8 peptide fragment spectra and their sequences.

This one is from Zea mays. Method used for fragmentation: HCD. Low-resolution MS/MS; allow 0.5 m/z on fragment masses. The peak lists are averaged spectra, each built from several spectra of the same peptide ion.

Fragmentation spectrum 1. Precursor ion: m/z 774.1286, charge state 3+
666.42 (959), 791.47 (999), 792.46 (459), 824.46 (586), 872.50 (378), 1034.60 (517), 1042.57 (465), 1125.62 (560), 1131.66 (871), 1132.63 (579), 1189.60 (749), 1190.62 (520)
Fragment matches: y6 666.42 | y8 824.46 | y10 1034.60 | y11 1131.66 | b7 791.47 | b10 1042.57 | b11 1189.60 | y11 iso1 1132.63 | b11 iso1 1190.62
Putative peptide: KPPIEILPPGM[+15.9949]PPLSAPPIVIK
Conf.: good

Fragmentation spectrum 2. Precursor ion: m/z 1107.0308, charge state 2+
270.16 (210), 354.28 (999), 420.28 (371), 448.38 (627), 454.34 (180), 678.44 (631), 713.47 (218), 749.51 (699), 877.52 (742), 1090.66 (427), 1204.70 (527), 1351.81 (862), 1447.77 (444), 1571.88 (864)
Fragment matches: y4 448.38 | y6 678.44 | y7 749.51 | y8 877.52 | y10 1090.66 | y11 1204.70 | y12 1351.81 | y14 1571.88 | a4 354.28
Putative peptide: GPNIMEGYFNNVQATESTIK
Conf.: good

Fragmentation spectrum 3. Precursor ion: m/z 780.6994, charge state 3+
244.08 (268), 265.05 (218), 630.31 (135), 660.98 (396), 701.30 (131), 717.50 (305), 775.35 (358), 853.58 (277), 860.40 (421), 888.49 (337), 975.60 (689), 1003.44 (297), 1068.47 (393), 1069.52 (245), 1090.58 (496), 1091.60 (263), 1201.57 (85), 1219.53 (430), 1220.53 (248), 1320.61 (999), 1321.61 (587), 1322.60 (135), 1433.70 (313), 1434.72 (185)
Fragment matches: y6 775.35 | y7 888.49 | y8 1003.44 | y9 1090.58 | y10 1219.53 | y11 1320.61 | y11++ 660.98 | y12 1433.70 | y12++ 717.50 | y15++ 853.58 | y17++ 975.60 | y10-H2O 1201.57 | y9 iso1 1091.60 | y10 iso1 1220.53 | y11 iso1 1321.61 | y12 iso1 1434.72
Putative peptide: GDFADENSAITESDIEETLKR
Conf.: good

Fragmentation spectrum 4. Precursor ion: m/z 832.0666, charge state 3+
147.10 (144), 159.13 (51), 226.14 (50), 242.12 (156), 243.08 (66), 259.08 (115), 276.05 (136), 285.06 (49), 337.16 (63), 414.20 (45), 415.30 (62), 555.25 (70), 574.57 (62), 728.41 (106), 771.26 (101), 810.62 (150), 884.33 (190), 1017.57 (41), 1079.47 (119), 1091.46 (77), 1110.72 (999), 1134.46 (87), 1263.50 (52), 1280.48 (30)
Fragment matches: y1 147.10 | y7 771.26 | y8 884.33 | y10 1134.46 | y11 1263.50 | y21++ 1110.72 | b5++ 259.08 | b8++ 415.30
Putative peptide: HHPGSIEAAAIM[+15.9949]EHILDGSSFMK
Conf.: good

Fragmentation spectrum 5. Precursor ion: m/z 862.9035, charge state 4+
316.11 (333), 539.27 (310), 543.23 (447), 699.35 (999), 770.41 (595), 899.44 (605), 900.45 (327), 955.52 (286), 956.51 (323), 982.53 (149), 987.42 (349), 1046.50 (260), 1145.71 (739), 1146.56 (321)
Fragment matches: y5 543.23 | y7 699.35 | y8 770.41 | y9 899.44 | y10 1046.50 | y17++ 955.52 | b8 987.42 | b19++ 1145.71 | y9 iso1 900.45
Putative peptide: IKESDWEVGYNAM[+15.9949]TDKYENLM[+15.9949]EAGVIDPAK
Conf.: good
Alternative assignments: IKESDW[+15.9949]EVGYNAMTDKYENLM[+15.9949]EAGVIDPAK [speculative]

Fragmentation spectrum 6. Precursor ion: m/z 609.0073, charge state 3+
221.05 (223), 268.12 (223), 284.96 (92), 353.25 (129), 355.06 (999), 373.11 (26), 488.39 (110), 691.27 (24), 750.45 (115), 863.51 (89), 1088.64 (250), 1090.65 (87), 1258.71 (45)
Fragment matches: y4 488.39 | y6 750.45 | y7 863.51 | y9 1088.64 | y11 1258.71
Putative peptide: GDALPLGLPQIMMVLTR
Conf.: good

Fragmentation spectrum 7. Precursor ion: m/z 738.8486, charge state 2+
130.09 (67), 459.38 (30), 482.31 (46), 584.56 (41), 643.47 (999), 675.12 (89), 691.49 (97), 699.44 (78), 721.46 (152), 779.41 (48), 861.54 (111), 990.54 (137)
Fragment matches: y6 721.46 | b6 699.44 | b9 990.54 | y1-NH3 130.09
Putative peptide: GLHDEM[+15.9949]GFSRPSK
Conf.: good

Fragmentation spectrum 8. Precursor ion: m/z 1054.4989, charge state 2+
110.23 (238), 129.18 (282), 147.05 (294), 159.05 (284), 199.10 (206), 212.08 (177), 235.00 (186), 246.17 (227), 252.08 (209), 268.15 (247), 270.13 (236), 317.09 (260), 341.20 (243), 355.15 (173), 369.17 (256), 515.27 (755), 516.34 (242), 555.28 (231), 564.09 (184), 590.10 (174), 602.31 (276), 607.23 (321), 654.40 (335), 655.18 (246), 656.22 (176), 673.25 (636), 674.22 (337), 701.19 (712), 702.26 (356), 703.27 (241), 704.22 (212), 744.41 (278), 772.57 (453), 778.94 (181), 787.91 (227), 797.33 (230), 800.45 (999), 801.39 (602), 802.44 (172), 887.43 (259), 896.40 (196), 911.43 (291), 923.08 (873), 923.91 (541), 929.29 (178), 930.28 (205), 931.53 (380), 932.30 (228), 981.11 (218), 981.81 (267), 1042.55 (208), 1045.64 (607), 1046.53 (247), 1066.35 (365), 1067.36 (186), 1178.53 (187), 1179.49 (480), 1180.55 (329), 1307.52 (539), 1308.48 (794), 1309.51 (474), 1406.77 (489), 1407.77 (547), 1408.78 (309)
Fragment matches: y1 147.05 | y2 246.17 | y3 317.09 | y5 515.27 | y6 602.31 | y8 800.45 | y10 1042.55 | y13 1407.77 | y17++ 981.11 | b4 564.09 | b5 701.19 | b7 929.29 | b8 1066.35 | b10 1308.48 | b13++ 797.33 | b15++ 896.40 | a2 235.00 | a5 673.25 | y9-H2O or b7-H2O 911.43 | y11 or b9 1179.49 | p-H2O++ 1045.64 | W immonium 159.05 | y5 iso1 516.34 | b5 iso1 702.26 | y8 iso1 801.39 | b8 iso1 1067.36 | b10 iso1 1309.51 | y13 iso1 1408.78
Putative peptide: FDWDHPMHLQ[+0.9840]PTSPTAVK
Conf.: firm